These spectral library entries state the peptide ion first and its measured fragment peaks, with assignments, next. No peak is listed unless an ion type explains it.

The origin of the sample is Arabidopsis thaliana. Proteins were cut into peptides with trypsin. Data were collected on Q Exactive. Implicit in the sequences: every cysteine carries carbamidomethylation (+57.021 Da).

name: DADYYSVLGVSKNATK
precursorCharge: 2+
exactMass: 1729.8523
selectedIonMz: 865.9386
peak_mz: [561.341,628.222,648.371,697.254,747.436,787.428,796.321,804.464,808.425,899.540,917.546,1016.615,1103.646,1266.711]
height: [73,90,259,122,134,92,111,889,80,100,974,181,999,733]
ann: ["y5","b5","y6","b6-H2O","y7","y8-NH3","b7-H2O","y8","y15^2+","y9-H2O","y9","y10","y11","y12"]
Posterior probability: 99%

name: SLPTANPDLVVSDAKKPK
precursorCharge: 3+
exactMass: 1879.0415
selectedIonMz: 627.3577
peak_mz: [384.189,500.350,560.652,596.265,648.884,686.416,697.393,741.420,773.454,791.940,840.469,872.522,971.588,1296.760]
height: [266,80,999,304,690,188,63,309,535,385,701,602,223,644]
ann: ["int(PTAN)","y4","y16^3+","int(PTANPD)","y12^2+","y6","y13-NH3^2+","y14^2+","y7","y15^2+","y16^2+","y8","y9","y12"]
Posterior probability: 99%

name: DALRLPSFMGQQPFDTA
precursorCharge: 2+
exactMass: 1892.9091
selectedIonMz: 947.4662
peak_mz: [456.256,532.246,550.253,569.347,753.432,872.504,900.502,1003.539,1031.537,1088.565,1216.615,1316.679,1327.653,1344.678]
height: [96,47,260,82,37,36,63,40,174,44,203,542,59,999]
ann: ["b4","y5-H2O","y5","b5","b7","a8","b8","a9","b9","b10","b11","a12","b12-NH3","b12"]
Posterior probability: 99%